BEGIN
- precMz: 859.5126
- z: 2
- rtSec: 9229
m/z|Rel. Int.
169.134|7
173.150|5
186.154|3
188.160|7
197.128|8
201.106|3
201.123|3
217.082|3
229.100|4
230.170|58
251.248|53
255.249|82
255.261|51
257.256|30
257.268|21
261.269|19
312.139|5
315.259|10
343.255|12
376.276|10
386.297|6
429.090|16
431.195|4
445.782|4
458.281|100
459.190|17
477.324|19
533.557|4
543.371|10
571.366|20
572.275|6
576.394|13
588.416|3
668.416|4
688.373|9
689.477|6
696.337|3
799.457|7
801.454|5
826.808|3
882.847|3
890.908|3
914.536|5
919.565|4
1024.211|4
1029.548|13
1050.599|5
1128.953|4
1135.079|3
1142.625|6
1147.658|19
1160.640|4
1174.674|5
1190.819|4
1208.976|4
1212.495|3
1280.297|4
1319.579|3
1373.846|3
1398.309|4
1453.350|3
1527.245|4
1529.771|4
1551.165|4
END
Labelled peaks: y1 (376.28) | y2 (477.32) | y3 (576.39) | y4 (689.48) | y6 (919.57) | y7 (1050.60) | y8 (1147.66) | b1 (343.26) | b2 (458.28) | b3 (571.37) | b4 (668.42) | b5 (799.46) | b7 (1029.55) | b8 (1142.63) | a1 (315.26) | a3 (543.37) | PMTE internal (459.19) | PMTEI internal (572.28) | whole tag (230.17)
Top candidate: [TMT6plex]-LDLPMTEIVTK[TMT6plex]
How sure: 0.99
Close rivals: nothing close
Modifications: a TMT 6/10/11-plex tag on the N-terminus and a TMT 6/10/11-plex tag on K11
Formula: C72[13C]8H138N14[15N]2O22S
Error: +0.3 ppm
Explained intensity: 44%
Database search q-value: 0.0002
Residues whose order the peaks leave open: T6-E7

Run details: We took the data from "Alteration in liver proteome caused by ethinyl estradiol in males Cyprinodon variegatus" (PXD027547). organism=Cyprinodon variegatus. Experimental condition: run type: fraction series; material: liver; sex: male; TMT mix: 5 ethinyl estradiol 100 ng/L pools and 5 solvent control (DMSO) pools; time: 7 days exposure. Cleaved with trypsin. Analysis was carried out on LTQ Orbitrap Elite.